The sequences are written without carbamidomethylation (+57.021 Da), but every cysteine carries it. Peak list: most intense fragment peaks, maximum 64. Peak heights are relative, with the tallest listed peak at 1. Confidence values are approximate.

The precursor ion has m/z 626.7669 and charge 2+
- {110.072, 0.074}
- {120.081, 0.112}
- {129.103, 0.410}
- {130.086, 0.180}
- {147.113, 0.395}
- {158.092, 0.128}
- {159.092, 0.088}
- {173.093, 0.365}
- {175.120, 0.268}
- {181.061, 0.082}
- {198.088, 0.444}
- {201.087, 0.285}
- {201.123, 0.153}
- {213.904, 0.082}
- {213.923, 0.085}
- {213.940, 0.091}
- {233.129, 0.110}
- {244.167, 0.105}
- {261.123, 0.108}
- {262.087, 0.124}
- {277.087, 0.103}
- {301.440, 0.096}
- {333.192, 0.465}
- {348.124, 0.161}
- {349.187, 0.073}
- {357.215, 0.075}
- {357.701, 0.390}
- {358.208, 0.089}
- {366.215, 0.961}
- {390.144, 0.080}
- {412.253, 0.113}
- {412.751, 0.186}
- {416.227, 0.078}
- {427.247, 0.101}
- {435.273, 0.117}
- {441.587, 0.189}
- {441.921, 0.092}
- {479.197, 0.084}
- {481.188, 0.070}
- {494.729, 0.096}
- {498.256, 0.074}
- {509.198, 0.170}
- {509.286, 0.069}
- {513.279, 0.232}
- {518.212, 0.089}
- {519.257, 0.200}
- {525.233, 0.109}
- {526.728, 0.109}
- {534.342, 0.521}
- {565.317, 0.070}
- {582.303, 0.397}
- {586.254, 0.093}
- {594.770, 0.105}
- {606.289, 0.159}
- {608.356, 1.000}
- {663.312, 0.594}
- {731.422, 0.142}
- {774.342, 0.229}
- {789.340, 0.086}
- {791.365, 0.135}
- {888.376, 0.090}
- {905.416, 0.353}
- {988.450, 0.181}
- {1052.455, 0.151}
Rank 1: AEM(+15.99)NQGSGEWK - 99%
PTMs: oxidation on M3 | Chemical formula: C51H77N15O20S | Calculated mass: 1251.5190 Da | Precursor error: +0.2 ppm | Share of listed intensity explained: 39% | Bonds covered: 8 of 10 | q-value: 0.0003 | Protein: Cytochrome c oxidase subunit 4 (cox4i1, Q6TNV0) | Taxon: Danio rerio | Residues whose order the peaks leave open: A1-E2, G8-E9
Assignments:
147.113	y1
333.192	y2
519.257	y4
606.289	y5
663.312	y6
791.365	y7
905.416	y8
1052.455	y9
526.728	y9^2
201.087	b2
348.124	b3
129.103	y1-18
130.086	y1-17
774.342	y7-17
888.376	y8-17
988.450	y9-64
494.729	y9-64^2
518.212	y9-17^2
173.093	a2
594.770	precursor-64^2
390.144	internal M(+15.99)NQ
159.092	Imm-W

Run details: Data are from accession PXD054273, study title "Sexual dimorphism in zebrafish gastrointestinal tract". Species: Danio rerio. Conditions of this sample: material: gastrointestinal tract. Digestion enzyme: trypsin. Fragmentation was carried out by HCD, with Q Exactive HF as the instrument.